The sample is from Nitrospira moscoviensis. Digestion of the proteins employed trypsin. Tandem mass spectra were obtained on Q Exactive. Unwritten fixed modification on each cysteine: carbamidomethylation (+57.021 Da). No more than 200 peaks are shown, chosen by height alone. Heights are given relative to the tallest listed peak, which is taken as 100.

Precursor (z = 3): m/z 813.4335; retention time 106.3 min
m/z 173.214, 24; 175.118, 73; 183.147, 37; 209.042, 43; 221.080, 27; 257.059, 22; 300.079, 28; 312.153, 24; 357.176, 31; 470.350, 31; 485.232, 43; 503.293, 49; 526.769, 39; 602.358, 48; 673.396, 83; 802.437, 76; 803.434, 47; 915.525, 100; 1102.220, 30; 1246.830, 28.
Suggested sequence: QLDQPTIQQAVETAIEAVTQVR, probability 90%
Elemental formula: C104H176N30O37; Calculated monoisotopic mass: 2437.2813 Da; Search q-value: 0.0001; Protein's organism: Nitrospira moscoviensis; Residues whose order the peaks leave open: Q1-D3, P5-A14, T19-V21
Annotated peaks: y8 (915.525) | y6 (673.396) | y7 (802.437) | y1 (175.118) | y4 (503.293) | y5 (602.358) | y7 13C (803.434) | b4 (485.232) | b3 (357.176)